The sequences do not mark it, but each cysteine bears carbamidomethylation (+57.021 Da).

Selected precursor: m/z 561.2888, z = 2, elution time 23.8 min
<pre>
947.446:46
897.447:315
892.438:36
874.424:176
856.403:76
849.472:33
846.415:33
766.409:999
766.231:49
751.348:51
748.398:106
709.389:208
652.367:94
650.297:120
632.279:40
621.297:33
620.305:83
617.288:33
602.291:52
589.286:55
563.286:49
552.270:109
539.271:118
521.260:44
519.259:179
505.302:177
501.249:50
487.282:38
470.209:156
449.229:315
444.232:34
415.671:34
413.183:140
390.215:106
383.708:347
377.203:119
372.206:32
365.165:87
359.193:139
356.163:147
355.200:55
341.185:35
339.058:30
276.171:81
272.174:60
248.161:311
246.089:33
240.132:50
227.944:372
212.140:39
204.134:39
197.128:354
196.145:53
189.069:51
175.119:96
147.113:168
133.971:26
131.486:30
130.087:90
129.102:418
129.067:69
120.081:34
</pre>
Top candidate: (-17.03)-QIMGGFKETK 0.99
Elemental formula: C50H80N12O15S
Share of listed intensity explained: 70%
Cleavages seen: 8 of 9
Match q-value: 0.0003
Precursor neutral mass: 1120.563 Da
Order taken from the database: Q1-I2
Interpreted peaks:
  120.08 immonium F
  129.10 y1-H2O+
  130.09 y1-NH3+
  147.11 y1+
  189.07 int MG
  197.13 a2+
  246.09 int MGG
  248.16 y2+
  276.17 int FK
  355.20 y6++
  356.16 b3+
  359.19 y3-H2O+
  377.20 y3+
  383.71 y7++
  390.22 int GGFK
  413.18 b4+
  449.23 y8++
  470.21 b5+
  487.28 y4-H2O+
  505.30 y4+
  652.37 y5+
  709.39 y6+
  748.40 y7-H2O+
  766.41 y7+
  846.42 a8+
  856.40 b8-H2O+
  874.42 b8+
  897.45 y8+

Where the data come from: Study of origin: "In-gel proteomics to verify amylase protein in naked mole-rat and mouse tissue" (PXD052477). Organisms in this study: Mus musculus and Heterocephalus glaber. Conditions of this sample: extract: in-gel tryptic digest. The proteins underwent trypsin digestion. Which instrument and fragmentation? Orbitrap Exploris 480 and HCD.